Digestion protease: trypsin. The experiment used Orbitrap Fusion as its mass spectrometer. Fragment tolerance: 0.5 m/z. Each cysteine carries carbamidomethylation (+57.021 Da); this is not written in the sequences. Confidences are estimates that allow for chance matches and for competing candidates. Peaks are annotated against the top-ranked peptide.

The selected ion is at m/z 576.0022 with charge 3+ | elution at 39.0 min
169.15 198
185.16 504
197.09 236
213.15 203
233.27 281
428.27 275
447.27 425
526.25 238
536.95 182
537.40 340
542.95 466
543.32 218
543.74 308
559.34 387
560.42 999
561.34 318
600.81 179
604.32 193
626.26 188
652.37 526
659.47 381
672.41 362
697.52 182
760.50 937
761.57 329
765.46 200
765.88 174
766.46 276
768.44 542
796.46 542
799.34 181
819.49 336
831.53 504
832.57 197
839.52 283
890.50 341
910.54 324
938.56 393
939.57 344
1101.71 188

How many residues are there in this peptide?
Its length is 17 residues.

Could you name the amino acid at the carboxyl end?
Arginine, R.

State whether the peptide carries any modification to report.
None.

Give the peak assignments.
447.27	y4
560.42	y5 +L
659.47	y6 +V
760.50	y7 +T
831.53	y8 +A
1101.71	y11 +GNV
600.81	y12^2+ +V
765.46	y15^2+ +TDL
197.09	b2 +VP
526.25	b5 +TDL
796.46	b8 +VGN
169.15	a2
543.32	y5-17 or y16^3+
561.34	y5 13C
761.57	y7 13C
832.57	y8 13C

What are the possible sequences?
VPTDLVGNVATVLSGKR
Confidence in the match: 99%
Other contenders: none close

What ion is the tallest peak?
m/z 560.42: y5, the last 5 residues (LSGKR), charge 1+.